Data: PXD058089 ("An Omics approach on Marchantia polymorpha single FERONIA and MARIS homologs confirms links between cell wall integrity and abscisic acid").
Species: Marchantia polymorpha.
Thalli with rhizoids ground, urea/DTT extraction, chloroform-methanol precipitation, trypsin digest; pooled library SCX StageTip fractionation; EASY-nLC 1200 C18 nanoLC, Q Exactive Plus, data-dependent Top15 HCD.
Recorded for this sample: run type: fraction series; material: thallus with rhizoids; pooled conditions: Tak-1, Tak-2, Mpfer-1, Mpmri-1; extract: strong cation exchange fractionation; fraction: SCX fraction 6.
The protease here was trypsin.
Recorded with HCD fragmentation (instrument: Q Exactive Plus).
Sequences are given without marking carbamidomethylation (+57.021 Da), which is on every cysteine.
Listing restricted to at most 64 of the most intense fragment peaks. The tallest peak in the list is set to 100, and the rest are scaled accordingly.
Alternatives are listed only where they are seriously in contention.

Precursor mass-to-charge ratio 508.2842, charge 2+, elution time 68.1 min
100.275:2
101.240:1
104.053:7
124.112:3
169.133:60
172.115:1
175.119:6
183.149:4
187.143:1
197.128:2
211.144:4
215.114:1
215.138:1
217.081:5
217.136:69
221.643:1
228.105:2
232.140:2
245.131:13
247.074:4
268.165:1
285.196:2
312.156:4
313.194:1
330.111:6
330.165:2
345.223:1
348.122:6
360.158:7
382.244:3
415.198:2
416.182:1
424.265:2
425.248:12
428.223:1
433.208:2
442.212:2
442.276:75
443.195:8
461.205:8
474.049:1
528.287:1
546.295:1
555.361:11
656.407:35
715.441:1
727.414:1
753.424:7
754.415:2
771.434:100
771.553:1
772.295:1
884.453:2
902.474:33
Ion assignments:
175.12  y1
232.14  y2
345.22  y3
442.28  y4
221.64  y4++
555.36  y5
656.41  y6
771.43  y7
902.47  y8
245.13  b2
360.16  b3
461.21  b4
215.11  y2-NH3
424.27  y4-H2O
425.25  y4-NH3
753.42  y7-H2O
754.42  y7-NH3
443.20  b4-H2O
217.14  a2
433.21  a4
183.15  internal IP-CO
187.14  internal TI-CO
197.13  internal TI-H2O
211.14  internal IP
215.14  internal TI
217.08  internal DT
247.07  internal MD
268.17  internal PLG
312.16  internal DTI-H2O
330.11  internal MDT-H2O
330.17  internal DTI
348.12  internal MDT
104.05  immonium M
Top candidate: IMDTIPLGR (almost certain)
Theoretical neutral mass: 1014.5532 Da
Error: +0.6 ppm
Share of listed intensity explained: 83%
Bonds covered: 8 of 8
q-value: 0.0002
Protein's organism: Marchantia polymorpha
Precursor neutral mass: 1014.554 Da
Residues whose order the peaks leave open: none